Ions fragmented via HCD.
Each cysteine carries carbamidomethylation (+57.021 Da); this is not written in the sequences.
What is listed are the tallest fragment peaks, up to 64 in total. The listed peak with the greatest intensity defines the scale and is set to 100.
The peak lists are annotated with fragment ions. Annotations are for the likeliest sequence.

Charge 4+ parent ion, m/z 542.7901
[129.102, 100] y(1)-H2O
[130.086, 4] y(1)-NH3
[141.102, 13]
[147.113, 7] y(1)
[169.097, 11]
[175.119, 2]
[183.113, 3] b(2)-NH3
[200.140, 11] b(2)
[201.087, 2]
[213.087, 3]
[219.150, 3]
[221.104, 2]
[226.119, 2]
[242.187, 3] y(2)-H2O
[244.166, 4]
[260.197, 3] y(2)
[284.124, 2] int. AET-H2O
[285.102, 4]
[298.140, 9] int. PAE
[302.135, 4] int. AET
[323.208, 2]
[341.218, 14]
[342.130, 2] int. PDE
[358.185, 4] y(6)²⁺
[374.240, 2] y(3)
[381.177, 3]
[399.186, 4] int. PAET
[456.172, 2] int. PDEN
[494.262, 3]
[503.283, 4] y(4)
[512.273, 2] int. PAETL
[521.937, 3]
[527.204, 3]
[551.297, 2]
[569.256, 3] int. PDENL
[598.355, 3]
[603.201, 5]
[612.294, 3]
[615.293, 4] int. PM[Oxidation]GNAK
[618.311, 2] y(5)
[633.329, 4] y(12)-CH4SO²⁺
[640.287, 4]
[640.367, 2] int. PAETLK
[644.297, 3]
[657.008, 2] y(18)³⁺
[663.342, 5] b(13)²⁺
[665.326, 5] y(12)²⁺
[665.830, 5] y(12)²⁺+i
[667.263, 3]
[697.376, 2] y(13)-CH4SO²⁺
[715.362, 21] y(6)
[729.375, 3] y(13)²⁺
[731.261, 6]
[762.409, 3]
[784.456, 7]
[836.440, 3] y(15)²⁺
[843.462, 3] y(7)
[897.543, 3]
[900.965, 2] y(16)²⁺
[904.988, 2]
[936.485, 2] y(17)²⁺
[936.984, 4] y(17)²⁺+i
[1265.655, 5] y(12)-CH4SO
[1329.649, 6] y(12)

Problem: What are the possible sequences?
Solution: AKPAETLKPM[Oxidation]GNAKPDENLK
Confidence: almost certain

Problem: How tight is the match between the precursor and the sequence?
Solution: Taking 542.7900 as the calculated m/z, the error equals +0.3 ppm.

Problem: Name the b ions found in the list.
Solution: b2 and b13.